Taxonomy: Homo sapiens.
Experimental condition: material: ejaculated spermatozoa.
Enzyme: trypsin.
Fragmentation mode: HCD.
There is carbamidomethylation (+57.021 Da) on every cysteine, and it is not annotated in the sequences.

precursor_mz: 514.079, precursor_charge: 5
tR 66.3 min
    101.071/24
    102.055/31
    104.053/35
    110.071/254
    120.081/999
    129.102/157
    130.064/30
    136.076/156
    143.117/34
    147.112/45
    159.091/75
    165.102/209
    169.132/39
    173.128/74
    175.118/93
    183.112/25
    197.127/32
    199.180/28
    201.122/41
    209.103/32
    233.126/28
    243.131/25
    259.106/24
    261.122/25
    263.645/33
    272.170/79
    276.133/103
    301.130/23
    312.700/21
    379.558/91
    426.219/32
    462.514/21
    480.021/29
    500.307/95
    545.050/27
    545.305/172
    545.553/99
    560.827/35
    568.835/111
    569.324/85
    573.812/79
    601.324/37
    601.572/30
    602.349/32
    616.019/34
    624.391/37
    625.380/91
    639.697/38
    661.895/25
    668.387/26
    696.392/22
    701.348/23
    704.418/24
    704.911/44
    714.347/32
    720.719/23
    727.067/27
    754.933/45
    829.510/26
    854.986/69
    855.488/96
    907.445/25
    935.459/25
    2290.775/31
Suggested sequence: FQNPYAHSLTSALHYLVPVRPR, 99%
Modified residues: none | Elemental formula: C119H180N34O30 | Calculated mass: 2565.3605 Da | Matched intensity: 62% | Backbone bonds with an ion: 12 of 21 | Protein match: Cilia- and flagella-associated protein 61 (CFAP61, Q8NHU2) | Protein positions: 600-621 | Precursor neutral mass: 2565.359 Da | Order not shown by the fragments: F1-Q2, N3-Y5, S8-L9, S11-A12, Y15-V17, P18-R20
Peak labels: imm. Q 101.071, imm. H 110.071, imm. F 120.081, imm. Y 136.076, int(VP-CO) 169.132, int(SL-CO) 173.128, y1 175.118, int(SL-H2O) 183.112, int(VP) 197.127, int(SL) 201.122, int(AH) 209.103, int(PY-CO) 233.126, b2-NH3 259.106, int(PY) 261.122, y2 272.170, b2 276.133, int(HY) 301.130, y5^2 312.700, y9^3 379.558, y8^2 500.307, y9^2 568.835, y16^3 616.019, y5 624.391, y10^2 625.380, y17^3 639.697, y12^2 704.418, y13^2 754.933, y15^2 854.986, y15^2+i 855.488